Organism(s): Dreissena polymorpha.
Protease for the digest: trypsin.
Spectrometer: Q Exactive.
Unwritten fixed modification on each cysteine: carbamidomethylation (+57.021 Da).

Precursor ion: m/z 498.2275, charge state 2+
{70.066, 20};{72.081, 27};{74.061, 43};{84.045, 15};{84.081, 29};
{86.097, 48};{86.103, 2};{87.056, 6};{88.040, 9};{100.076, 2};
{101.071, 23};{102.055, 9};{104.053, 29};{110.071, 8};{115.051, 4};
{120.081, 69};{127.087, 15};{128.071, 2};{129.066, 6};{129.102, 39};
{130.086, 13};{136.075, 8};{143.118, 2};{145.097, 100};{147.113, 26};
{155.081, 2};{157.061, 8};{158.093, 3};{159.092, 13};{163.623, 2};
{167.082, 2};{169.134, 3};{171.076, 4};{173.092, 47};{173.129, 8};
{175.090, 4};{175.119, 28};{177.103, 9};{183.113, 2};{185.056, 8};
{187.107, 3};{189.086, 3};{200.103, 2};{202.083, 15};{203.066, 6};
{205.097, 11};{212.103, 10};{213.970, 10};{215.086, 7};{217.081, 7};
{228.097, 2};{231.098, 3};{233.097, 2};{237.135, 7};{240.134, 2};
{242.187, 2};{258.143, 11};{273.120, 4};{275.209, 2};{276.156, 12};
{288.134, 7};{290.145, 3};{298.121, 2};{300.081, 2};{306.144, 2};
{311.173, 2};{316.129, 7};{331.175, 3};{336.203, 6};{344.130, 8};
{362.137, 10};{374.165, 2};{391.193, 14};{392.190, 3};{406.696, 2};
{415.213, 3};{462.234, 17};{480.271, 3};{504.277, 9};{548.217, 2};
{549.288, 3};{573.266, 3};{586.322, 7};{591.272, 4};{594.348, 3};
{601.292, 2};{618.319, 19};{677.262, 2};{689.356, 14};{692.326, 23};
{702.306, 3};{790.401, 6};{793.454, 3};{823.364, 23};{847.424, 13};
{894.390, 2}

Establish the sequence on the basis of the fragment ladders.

For precursor m/z 498.2275 and charge 2+: neutral mass 994.440 Da.

y series (read from the C-terminus; start 19.018, water plus a proton):
y1 147.113: +128.095 = K
y2 276.156: +129.043 = E
y3 462.234: +186.078 = W
y4 591.272: +129.038 = E
y5 692.326: +101.054 = T
y6 823.364: +131.038 = M
Whole peptide (MH+) minus the last y ion: 172.08 = tentatively A + T, order unknown

These steps get as far as <gap 172.08>MTEWEK, leaving the gaps open.

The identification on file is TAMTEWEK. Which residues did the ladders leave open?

TA accounts for the 172.08 gap (calc. 172.085).
Its calculated mass is 994.443 Da, and the precursor gives 994.440.

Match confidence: 99%
Assigned peaks: 147.113 (y1), 276.156 (y2), 462.234 (y3), 591.272 (y4), 692.326 (y5), 823.364 (y6), 173.092 (b2), 129.102 (y1-H2O), 130.086 (y1-NH3), 258.143 (y2-H2O), 573.266 (y4-H2O), 155.081 (b2-H2O), 74.061 (a1), 145.097 (a2), 362.137 (internal MTE), 548.217 (internal MTEW), 84.045 (imm E-H2O), 84.081 (imm K-NH3), 102.055 (imm E), 104.053 (imm M), 159.092 (imm W)